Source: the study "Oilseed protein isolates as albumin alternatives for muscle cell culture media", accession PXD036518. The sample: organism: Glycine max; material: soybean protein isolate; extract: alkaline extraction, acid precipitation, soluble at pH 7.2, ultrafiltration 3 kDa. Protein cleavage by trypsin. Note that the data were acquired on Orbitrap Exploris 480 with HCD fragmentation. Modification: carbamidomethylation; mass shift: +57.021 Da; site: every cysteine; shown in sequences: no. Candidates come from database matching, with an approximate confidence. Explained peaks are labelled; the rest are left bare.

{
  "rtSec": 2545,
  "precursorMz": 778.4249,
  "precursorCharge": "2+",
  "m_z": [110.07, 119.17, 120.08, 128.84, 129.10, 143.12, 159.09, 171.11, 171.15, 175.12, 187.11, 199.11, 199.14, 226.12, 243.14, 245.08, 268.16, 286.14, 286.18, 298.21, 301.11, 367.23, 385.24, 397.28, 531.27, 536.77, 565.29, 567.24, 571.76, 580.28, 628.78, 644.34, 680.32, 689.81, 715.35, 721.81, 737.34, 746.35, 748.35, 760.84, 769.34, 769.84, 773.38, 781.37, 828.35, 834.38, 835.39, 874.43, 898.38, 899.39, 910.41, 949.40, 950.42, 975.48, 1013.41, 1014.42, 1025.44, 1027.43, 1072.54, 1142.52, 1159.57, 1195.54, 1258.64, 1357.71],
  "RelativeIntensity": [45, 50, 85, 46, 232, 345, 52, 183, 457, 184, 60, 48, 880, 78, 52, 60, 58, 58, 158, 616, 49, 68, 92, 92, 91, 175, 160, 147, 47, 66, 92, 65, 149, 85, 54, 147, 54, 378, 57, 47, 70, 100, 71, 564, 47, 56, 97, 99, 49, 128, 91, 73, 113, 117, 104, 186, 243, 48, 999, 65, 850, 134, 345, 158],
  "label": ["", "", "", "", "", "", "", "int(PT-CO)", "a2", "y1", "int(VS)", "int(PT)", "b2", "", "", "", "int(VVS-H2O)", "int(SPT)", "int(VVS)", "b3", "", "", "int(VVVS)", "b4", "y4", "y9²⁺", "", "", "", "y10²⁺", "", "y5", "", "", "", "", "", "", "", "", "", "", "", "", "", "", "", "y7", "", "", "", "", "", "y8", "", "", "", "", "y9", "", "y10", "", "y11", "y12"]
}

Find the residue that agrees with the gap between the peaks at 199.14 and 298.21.
Measured gap 99.07 versus residue mass 99.07: a match to valine (V).

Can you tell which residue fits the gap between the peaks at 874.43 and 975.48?
The gap equals 101.05 and corresponds to threonine (T), which has a residue mass of 101.05.

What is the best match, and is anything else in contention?
VVVVSPTTEINQNR
Chance of being right: 99%
Lower-ranked matches: none found

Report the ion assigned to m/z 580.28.
m/z 580.28 is assigned as y10²⁺, that is, the last 10 residues (SPTTEINQNR), charge 2+.

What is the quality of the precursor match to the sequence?
Theoretical m/z = 778.4256, thus error = -0.8 ppm.

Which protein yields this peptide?
Low-temperature-induced 65 kDa protein (LOC100801440, K7MID0, Glycine max), residues 142 to 155.

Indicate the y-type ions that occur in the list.
y1, y4, y5, y7, y8, y9, y10, y11 and y12.